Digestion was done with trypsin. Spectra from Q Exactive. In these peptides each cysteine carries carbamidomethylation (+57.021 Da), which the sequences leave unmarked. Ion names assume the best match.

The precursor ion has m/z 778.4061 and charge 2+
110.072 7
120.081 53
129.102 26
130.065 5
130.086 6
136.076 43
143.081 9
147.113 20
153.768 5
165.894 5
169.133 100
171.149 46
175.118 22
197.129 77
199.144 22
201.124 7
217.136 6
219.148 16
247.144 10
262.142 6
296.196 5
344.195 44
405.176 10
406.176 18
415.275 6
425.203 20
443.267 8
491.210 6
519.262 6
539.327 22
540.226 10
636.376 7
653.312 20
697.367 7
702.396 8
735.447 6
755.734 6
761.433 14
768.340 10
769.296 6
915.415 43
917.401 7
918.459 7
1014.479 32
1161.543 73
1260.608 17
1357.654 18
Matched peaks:
- 147.11: y1
- 262.14: y2
- 425.20: y3
- 540.23: y4
- 653.31: y5
- 768.34: y6
- 915.42: y7
- 1014.48: y8
- 1161.54: y9
- 1260.61: y10
- 1357.65: y11
- 199.14: b2
- 296.20: b3
- 129.10: y1-H2O
- 130.09: y1-NH3
- 171.15: a2
- 169.13: int VP-CO
- 197.13: int VP
- 219.15: int VF-CO
- 247.14: int VF
- 344.20: int PVF
- 443.27: int VPVF
- 491.21: int FDLD
- 120.08: F immonium
- 136.08: Y immonium
Match: VVPVFVFDLDYDK
Confidence in the match: 99%
Next best: nothing close
Molecular formula: C76H110N14O21
Calculated monoisotopic mass: 1554.7970 Da
Explained intensity: 79%
Stretches of unproven order: none